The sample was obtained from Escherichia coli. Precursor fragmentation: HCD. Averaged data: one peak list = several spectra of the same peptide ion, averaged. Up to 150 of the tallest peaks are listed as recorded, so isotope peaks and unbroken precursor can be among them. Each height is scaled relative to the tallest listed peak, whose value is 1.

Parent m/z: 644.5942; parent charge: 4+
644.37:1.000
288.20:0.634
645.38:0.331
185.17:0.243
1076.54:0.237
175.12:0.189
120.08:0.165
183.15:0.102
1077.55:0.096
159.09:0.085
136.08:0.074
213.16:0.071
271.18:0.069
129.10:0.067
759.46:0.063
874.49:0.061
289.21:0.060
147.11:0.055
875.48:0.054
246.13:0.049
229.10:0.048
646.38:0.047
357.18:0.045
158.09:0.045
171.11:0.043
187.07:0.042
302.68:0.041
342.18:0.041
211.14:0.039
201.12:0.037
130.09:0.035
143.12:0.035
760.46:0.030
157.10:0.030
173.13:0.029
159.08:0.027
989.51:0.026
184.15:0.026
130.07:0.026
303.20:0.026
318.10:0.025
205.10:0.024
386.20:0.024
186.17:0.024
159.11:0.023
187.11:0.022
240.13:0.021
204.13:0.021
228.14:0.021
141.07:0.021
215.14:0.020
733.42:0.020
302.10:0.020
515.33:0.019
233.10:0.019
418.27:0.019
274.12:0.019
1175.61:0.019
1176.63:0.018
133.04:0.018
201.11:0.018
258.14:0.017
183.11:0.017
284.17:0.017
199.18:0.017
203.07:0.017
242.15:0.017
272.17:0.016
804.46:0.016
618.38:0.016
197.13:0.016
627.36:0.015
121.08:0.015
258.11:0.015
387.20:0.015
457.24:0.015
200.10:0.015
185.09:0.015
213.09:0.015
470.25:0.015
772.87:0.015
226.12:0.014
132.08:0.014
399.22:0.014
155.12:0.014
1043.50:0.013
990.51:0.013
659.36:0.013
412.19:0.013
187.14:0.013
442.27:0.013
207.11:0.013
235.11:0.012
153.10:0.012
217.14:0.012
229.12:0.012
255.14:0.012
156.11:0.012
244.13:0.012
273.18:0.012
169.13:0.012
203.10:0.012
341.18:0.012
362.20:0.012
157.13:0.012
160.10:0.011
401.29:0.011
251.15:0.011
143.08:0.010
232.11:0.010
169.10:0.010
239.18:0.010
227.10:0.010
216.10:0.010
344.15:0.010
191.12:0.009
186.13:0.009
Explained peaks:
175.12 → y1
288.20 → y2
401.29 → y3
515.33 → y4
759.46 → y6
874.49 → y7
989.51 → y8
1076.54 → y9
1175.61 → y10
242.15 → b2
158.09 → y1-17
271.18 → y2-17
318.10 → int(SDD)
344.15 → int(DDI)
362.20 → int(VVY)
136.08 → imm. Y
289.21 → y2 iso1
760.46 → y6 iso1
875.48 → y7 iso1
990.51 → y8 iso1
1077.55 → y9 iso1
1176.63 → y10 iso1
Top candidate: IQQADVVVYDRLVSDDIMNLIR
Certainty: fairly confident, 90%
Modifications: none
Bond coverage: 10 of 21